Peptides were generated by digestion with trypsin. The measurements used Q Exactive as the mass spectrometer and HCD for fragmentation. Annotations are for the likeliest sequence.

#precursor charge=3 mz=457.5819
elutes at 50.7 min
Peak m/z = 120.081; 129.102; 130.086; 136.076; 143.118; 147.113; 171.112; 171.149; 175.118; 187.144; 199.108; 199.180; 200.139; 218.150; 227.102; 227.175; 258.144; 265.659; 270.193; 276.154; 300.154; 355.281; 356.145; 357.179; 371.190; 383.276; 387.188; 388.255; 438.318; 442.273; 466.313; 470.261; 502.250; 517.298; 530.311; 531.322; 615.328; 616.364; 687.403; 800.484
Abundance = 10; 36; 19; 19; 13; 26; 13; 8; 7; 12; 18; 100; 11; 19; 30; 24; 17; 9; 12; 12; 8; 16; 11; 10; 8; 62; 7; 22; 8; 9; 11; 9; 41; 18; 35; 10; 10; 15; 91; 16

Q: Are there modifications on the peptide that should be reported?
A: Yep: oxidation on M4.

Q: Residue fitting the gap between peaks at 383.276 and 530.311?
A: That is a gap of 147.035, so it matches methionine (M) with oxidation (residue mass 147.035).

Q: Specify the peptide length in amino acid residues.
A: Its length is 11 residues.

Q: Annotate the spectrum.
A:
147.11	y1+ +K
276.15	y2+ +E
502.25	y4+ +PE
615.33	y5+ +I
270.19	b2+ +RL
383.28	b3+ +L
530.31	b4+ +M(+15.99)
265.66	b4++
129.10	y1-H2O+
130.09	y1-NH3+
258.14	y2-H2O+
387.19	y3-H2O+
466.31	b4-CH4SO+
355.28	a3+
356.15	internal PEE

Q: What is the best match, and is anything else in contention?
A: RLLM(+15.99)PEIPEEK (0.99)

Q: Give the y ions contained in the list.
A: y1, y2, y4 and y5.

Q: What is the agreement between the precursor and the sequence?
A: The expected m/z is 457.5831, making the error -2.7 ppm.